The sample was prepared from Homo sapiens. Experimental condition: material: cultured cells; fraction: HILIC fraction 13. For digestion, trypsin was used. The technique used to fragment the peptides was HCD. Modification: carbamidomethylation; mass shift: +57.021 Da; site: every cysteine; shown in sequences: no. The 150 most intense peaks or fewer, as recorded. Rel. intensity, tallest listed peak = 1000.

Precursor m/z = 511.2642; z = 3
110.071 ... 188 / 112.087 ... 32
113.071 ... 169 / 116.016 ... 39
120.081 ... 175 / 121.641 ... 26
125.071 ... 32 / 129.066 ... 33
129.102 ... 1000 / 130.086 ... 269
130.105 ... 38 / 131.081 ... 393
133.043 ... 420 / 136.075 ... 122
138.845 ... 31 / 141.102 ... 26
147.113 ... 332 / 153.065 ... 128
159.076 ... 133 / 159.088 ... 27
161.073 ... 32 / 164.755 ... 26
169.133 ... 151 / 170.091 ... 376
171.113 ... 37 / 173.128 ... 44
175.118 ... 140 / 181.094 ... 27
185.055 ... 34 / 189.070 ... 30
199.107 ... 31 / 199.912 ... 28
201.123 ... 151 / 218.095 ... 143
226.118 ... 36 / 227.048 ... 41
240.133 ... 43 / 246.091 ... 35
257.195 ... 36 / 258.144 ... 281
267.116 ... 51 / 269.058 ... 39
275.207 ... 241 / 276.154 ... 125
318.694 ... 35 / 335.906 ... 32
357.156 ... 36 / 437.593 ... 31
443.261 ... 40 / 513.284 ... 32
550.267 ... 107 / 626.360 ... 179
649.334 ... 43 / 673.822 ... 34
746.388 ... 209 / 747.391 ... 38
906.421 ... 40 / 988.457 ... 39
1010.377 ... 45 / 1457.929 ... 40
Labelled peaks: 129.10 = y1-H2O, 130.09 = y1-NH3, 130.11 = y1-H2O 13C, 133.04 = Imm-C(cam), 147.11 = y1, 275.21 = y2, 513.28 = b4, 550.27 = y4, 626.36 = b5, 649.33 = y5, 746.39 = y6, 747.39 = y6 13C, 906.42 = y7
Plausible peptides: {"KPTWICPVCDKK": 0.99}
Explained intensity: 44%
Bond coverage: 7 of 11
Protein match: E3 SUMO-protein ligase PIAS2 (PIAS2, O75928)
Species: Homo sapiens
Neutral mass: 1530.771 Da